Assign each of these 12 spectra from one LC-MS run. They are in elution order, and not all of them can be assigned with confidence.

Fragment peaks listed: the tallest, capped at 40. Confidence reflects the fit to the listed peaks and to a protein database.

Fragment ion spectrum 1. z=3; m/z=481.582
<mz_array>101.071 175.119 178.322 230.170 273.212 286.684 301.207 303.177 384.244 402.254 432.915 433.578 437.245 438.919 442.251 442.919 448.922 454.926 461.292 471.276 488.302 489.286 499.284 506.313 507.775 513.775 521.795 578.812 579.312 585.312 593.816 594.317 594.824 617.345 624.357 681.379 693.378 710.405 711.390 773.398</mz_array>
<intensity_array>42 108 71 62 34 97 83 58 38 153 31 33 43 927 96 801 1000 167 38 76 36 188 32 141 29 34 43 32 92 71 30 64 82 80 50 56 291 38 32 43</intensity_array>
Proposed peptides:
  [TMT6plex]-ATSQSS[Phospho]IRQR - likely, 65%
  [TMT6plex]-ATSQS[Phospho]SIRQR - long shot, 35%
Positional isomers that this scan does not fully resolve.
Labelled peaks (first sequence): 101.071 imm Q; 175.119 y1; 230.170 cleaved tag; 273.212 a1; 286.684 y4^2; 301.207 b1; 303.177 y2; 384.244 b2-18; 402.254 b2; 442.251 y3-17; 448.922 prec-98^3; 461.292 a3; 471.276 b3-18; 489.286 b3; 521.795 b8-98^2; 617.345 b4; 773.398 b6-98

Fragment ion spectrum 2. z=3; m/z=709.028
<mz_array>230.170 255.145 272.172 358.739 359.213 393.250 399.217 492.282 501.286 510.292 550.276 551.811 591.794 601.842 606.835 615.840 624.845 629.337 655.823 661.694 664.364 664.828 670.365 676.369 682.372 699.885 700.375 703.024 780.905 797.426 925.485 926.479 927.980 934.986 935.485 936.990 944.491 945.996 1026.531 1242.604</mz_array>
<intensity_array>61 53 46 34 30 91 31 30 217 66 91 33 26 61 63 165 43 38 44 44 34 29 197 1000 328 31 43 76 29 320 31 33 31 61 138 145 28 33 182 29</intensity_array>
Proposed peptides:
  [TMT6plex]-EK[TMT6plex]S[Phospho]TDTQPAQTQPR - near certain, 99%
Mods: a TMT 6/10/11-plex tag on the N-terminus, a TMT 6/10/11-plex tag on K2 and phosphorylation on S3 | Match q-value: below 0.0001 | Stretches of unproven order: T4-D5, Q10-Q12, P13-R14
Labelled peaks: 230.170 cleaved tag; 255.145 y2-17; 272.172 y2; 358.739 b2^2; 359.213 b1; 393.250 b3-98^2; 399.217 y7^2; 550.276 b5^2; 551.811 b6-98^2; 591.794 b6-18^2; 615.840 b7-98^2; 629.337 y5; 655.823 b7-18^2; 664.364 b8-98^2; 664.828 b7^2; 676.369 prec-98^3; 699.885 b9-98^2; 700.375 y6; 703.024 prec-18^3; 797.426 y7; 925.485 y8; 1026.531 y9; 1242.604 y11

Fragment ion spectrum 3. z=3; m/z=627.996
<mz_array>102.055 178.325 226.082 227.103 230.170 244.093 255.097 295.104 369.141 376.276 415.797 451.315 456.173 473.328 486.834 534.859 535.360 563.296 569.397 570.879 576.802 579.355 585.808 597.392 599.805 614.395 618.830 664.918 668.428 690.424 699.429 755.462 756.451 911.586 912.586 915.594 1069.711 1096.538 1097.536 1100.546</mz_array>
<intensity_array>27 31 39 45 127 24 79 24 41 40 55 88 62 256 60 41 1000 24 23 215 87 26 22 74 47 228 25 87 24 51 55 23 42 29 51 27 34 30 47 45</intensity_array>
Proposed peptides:
  [Acetyl]-TENS[Phospho]TSAPAAK[TMT6plex]PK[TMT6plex] - very likely, 85%
  [Acetyl]-T[Phospho]ENSTSAPAAK[TMT6plex]PK[TMT6plex] - long shot, 15%
Positional isomers that this scan does not fully resolve.
Mods: acetylation on the N-terminus, phosphorylation on S4, a TMT 6/10/11-plex tag on K11 and a TMT 6/10/11-plex tag on K13 | Stretches of unproven order: T1-S4
Labelled peaks (first sequence): 102.055 imm E; 226.082 internal EN-18; 230.170 cleaved tag; 244.093 internal EN; 255.097 b2-18; 369.141 b3-18; 376.276 y1; 415.797 y3^2; 451.315 y4^2; 456.173 b4-98; 473.328 y2; 486.834 y5^2; 535.360 y6^2; 570.879 y7^2; 597.392 internal PAAK[TMT6plex]; 614.395 y8^2; 664.918 y9^2; 699.429 y10-98^2; 756.451 y11-98^2; 1069.711 y6

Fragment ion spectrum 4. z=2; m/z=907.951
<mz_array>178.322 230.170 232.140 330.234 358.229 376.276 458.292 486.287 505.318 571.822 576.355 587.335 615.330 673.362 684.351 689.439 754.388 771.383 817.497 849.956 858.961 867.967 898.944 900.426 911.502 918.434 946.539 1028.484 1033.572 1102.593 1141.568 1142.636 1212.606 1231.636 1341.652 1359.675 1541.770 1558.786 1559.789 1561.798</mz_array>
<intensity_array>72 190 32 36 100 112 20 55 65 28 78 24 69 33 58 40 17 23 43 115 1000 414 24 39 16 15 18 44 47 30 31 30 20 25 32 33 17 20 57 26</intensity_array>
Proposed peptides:
  [TMT6plex]-QQES[Phospho]SEQLAEK[TMT6plex] - near certain, 98%
Mods: a TMT 6/10/11-plex tag on the N-terminus, phosphorylation on S4 and a TMT 6/10/11-plex tag on K11 | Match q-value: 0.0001 | Stretches of unproven order: none
Labelled peaks: 230.170 cleaved tag; 330.234 a1; 358.229 b1; 376.276 y1; 458.292 a2; 486.287 b2; 505.318 y2; 576.355 y3; 587.335 a3; 615.330 b3; 684.351 b4-98; 689.439 y4; 771.383 b5-98; 817.497 y5; 858.961 prec-98^2; 898.944 prec-18^2; 900.426 b6-98; 946.539 y6; 1028.484 b7-98; 1033.572 y7; 1102.593 y8-98; 1141.568 b8-98; 1212.606 b9-98; 1231.636 y9-98; 1341.652 b10-98

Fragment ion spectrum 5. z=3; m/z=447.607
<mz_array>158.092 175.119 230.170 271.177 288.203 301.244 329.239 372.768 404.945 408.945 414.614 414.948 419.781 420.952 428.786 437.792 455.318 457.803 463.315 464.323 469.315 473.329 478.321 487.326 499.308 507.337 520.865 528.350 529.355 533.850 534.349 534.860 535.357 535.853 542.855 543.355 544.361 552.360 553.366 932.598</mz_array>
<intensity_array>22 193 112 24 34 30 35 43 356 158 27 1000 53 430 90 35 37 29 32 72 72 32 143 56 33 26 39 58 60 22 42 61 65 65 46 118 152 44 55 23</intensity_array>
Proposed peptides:
  [TMT6plex]-VS[Phospho]TK[TMT6plex]VIR - likely, 75%
  [TMT6plex]-VST[Phospho]K[TMT6plex]VIR - long shot, 20%
Positional isomers that this scan does not fully resolve.
Labelled peaks (first sequence): 158.092 y1-17; 175.119 y1; 230.170 cleaved tag; 271.177 y2-17; 288.203 y2; 301.244 a1; 329.239 b1; 372.768 y4^2; 414.948 prec-98^3; 428.786 b4-98^2; 457.803 y6-98^2; 478.321 b5-98^2; 499.308 b3-98; 534.860 b6-98^2; 535.357 b6-98^2 isotope

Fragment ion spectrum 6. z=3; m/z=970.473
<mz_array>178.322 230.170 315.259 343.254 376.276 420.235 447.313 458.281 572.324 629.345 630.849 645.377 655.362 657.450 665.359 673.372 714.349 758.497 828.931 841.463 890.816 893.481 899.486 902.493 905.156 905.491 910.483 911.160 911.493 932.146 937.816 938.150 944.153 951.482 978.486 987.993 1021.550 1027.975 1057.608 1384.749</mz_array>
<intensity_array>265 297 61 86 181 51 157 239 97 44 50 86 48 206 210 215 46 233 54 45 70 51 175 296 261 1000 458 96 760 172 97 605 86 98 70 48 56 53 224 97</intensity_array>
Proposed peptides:
  [TMT6plex]-LDNTPAS[Phospho]PPRS[Phospho]PTEPSDTPIAK[TMT6plex] - near certain, 99%
Mods: a TMT 6/10/11-plex tag on the N-terminus, phosphorylation on S7, phosphorylation on S11 and a TMT 6/10/11-plex tag on K22 | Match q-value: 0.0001 | Stretches of unproven order: P5-A6, P8-S11, P12-E14, P15-D17, P19-I20
Labelled peaks: 230.170 cleaved tag; 315.259 a1; 343.254 b1; 376.276 y1; 447.313 y2; 458.281 b2; 572.324 b3; 630.849 b10-98^2; 645.377 a4; 655.362 b4-18; 657.450 y4; 673.372 b4; 714.349 b11-98^2; 758.497 y5; 841.463 b6; 902.493 y15-98^2; 910.483 b7-98; 937.816 prec-98^3; 951.482 y15^2; 1057.608 y8; 1384.749 y11

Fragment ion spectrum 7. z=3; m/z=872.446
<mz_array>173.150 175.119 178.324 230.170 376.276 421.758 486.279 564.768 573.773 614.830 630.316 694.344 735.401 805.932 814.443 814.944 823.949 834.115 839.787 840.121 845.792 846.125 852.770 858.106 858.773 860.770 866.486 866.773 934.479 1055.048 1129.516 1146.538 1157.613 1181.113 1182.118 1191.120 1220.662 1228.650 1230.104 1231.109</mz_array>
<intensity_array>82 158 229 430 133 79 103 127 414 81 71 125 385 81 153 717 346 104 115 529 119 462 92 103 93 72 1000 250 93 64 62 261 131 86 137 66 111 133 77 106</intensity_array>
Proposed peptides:
  [TMT6plex]-TRY[Phospho]TVTDLQAGEEYK[TMT6plex]FR - very likely, 85%
Mods: a TMT 6/10/11-plex tag on the N-terminus, phosphorylation on Y3 and a TMT 6/10/11-plex tag on K15 | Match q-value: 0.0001 | Stretches of unproven order: T1-D7, G11-E12, Y14-F16
Labelled peaks: 175.119 y1; 230.170 cleaved tag; 421.758 y4^2; 486.279 y5^2; 564.768 b7-18^2; 573.773 b7^2; 614.830 y8^2; 630.316 b8^2; 694.344 b9^2; 735.401 y10^2; 839.787 prec-98^3; 866.773 prec-17^3; 1129.516 b7-17; 1146.538 b7; 1157.613 y7; 1228.650 y8

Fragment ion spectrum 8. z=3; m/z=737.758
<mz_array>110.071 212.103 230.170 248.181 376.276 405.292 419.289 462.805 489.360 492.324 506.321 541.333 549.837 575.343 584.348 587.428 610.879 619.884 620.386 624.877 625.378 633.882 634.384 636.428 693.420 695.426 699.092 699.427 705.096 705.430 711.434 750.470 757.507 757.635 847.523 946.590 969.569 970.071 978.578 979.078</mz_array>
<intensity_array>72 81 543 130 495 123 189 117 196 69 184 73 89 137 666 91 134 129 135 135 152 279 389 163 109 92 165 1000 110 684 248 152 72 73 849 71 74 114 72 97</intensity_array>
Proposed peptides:
  [TMT6plex]-K[TMT6plex]LHSSSS[Phospho]VPNFLK[TMT6plex] - near certain, 98%
Mods: a TMT 6/10/11-plex tag on the N-terminus, a TMT 6/10/11-plex tag on K1, phosphorylation on S7 and a TMT 6/10/11-plex tag on K13 | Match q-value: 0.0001 | Stretches of unproven order: L2-H3
Labelled peaks: 110.071 imm H; 212.103 internal PN; 230.170 cleaved tag; 376.276 y1; 419.289 b3^2; 462.805 b4^2; 489.360 y2; 506.321 b5^2; 549.837 b6^2; 584.348 b7-98^2; 587.428 b1; 633.882 b8-98^2; 634.384 b8-98^2 isotope; 636.428 y3; 705.096 prec-98^3; 750.470 y4; 847.523 y5; 946.590 y6

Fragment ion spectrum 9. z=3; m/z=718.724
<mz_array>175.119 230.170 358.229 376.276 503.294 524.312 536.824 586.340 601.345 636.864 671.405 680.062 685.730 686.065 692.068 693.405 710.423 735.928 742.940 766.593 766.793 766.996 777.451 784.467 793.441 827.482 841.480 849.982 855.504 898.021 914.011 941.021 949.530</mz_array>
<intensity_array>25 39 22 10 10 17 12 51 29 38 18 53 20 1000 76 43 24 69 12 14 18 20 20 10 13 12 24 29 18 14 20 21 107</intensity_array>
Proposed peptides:
  [TMT6plex]-QLDEK[TMT6plex]EALVS[Phospho]QLSR - near certain, 99%
Mods: a TMT 6/10/11-plex tag on the N-terminus, a TMT 6/10/11-plex tag on K5 and phosphorylation on S10 | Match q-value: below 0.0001 | Stretches of unproven order: L2-D3, E4-K5, Q11-S13
Labelled peaks: 175.119 y1; 230.170 cleaved tag; 358.229 b1; 503.294 y4; 536.824 b5^2; 586.340 b3; 601.345 b6^2; 636.864 b7^2; 671.405 y10-98^2; 686.065 prec-98^3; 693.405 b8^2; 735.928 y11-98^2; 742.940 b9^2; 777.451 b10-98^2; 784.467 y7-98; 793.441 y12-98^2; 841.480 b11-98^2; 849.982 y13-98^2; 855.504 y8-98; 898.021 b12-98^2

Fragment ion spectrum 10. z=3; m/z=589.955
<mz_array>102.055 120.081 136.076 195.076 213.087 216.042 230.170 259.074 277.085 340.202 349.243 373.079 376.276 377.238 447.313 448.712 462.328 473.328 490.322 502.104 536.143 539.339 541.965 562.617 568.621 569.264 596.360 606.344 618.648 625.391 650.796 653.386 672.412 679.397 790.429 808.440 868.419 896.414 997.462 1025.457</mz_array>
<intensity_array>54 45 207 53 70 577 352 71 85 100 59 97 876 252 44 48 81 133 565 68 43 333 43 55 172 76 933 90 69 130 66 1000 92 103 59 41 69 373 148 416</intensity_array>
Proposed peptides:
  [TMT6plex]-FLYY[Phospho]EM[Oxidation]GYK[TMT6plex] - near certain, 99%
Mods: a TMT 6/10/11-plex tag on the N-terminus, phosphorylation on Y4, oxidation on M6 and a TMT 6/10/11-plex tag on K9 | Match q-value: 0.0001 | Stretches of unproven order: none
Labelled peaks: 102.055 imm E; 120.081 imm F; 136.076 imm Y; 216.042 imm Y(ph); 230.170 cleaved tag; 259.074 internal EM[Oxidation]-18; 277.085 internal EM[Oxidation]; 349.243 a1; 373.079 internal Y[Phospho]E; 376.276 y1; 377.238 b1; 462.328 a2; 490.322 b2; 536.143 internal YY[Phospho]E; 539.339 y2; 568.621 prec-64^3; 596.360 y3; 625.391 a3; 653.386 b3; 679.397 y4-64; 808.440 y5-64; 868.419 a4; 896.414 b4; 997.462 a5; 1025.457 b5

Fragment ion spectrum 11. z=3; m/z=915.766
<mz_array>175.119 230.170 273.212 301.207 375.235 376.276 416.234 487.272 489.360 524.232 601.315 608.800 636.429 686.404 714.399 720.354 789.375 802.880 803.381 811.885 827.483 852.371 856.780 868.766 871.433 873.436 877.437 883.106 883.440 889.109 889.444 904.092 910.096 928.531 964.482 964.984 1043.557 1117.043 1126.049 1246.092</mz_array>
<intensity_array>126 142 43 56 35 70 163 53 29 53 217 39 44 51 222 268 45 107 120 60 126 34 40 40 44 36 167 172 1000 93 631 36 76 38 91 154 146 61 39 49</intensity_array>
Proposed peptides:
  [TMT6plex]-ADANLLTDTGTESSPRS[Phospho]PVC[Methylthio]SLR - very likely, 85%
  [TMT6plex]-ADANLLTDTGTESS[Phospho]PRSPVC[Methylthio]SLR - long shot, 10%
Positional isomers that this scan does not fully resolve.
Mods: a TMT 6/10/11-plex tag on the N-terminus, phosphorylation on S17 and methylthio (MMTS) blocking on C20 | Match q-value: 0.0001 | Stretches of unproven order: T9-S17, P18-V19, S21-L22
Labelled peaks (first sequence): 175.119 y1; 230.170 cleaved tag; 273.212 a1; 301.207 b1; 375.235 y3; 416.234 b2; 487.272 b3; 524.232 y4; 601.315 b4; 608.800 y11-98^2; 686.404 a5; 714.399 b5; 720.354 y6; 789.375 y7-98; 802.880 y15-98^2; 803.381 y15-98^2 isotope; 827.483 b6; 883.106 prec-98^3; 910.096 prec-17^3; 928.531 b7; 964.482 b17-98^2; 964.984 b17-98^2 isotope; 1043.557 b8

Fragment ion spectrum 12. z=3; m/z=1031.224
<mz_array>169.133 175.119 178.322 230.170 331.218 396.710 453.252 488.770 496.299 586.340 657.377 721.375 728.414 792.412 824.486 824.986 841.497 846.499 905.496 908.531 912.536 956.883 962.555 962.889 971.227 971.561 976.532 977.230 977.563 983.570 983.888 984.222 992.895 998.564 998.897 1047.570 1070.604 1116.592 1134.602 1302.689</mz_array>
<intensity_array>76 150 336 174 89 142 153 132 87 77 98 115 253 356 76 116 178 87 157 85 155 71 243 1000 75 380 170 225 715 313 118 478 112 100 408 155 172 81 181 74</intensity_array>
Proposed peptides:
  [TMT6plex]-TM[Oxidation]ATAALAASPAPVSNLQVQVLTS[Phospho]LRR - long shot, 35%
  [TMT6plex]-TM[Oxidation]ATAALAASPAPVS[Phospho]NLQVQVLTSLRR - long shot, 30%
  [TMT6plex]-TM[Oxidation]ATAALAASPAPVSNLQVQVLT[Phospho]SLRR - long shot, 25%
Positional isomers that this scan does not fully resolve.
Labelled peaks (first sequence): 175.119 y1; 230.170 cleaved tag; 331.218 b1; 586.340 b4-64; 657.377 b5-64; 721.375 b5; 728.414 b6-64; 792.412 b6; 841.497 b7-64; 846.499 y15-98^2; 905.496 b7; 912.536 b8-64; 976.532 b8; 983.570 b9-64; 998.564 prec-98^3; 1047.570 b9; 1070.604 b10-64; 1116.592 b10-18; 1134.602 b10; 1302.689 b12

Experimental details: Organism of origin: Mus musculus. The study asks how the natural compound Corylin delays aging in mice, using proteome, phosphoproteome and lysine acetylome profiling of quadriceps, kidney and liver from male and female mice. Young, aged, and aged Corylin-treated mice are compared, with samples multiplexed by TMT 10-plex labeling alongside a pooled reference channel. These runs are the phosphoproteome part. Conditions of this sample: strain: C57BL/6J; material: quadriceps muscle; extract: TiO2 phosphopeptide enrichment (acetyl-lysine flow-through); sex: male; mixed groups: young, aged, aged + Corylin, pooled reference. Proteins were cut into peptides with trypsin. These spectra were measured on Orbitrap Fusion Lumos.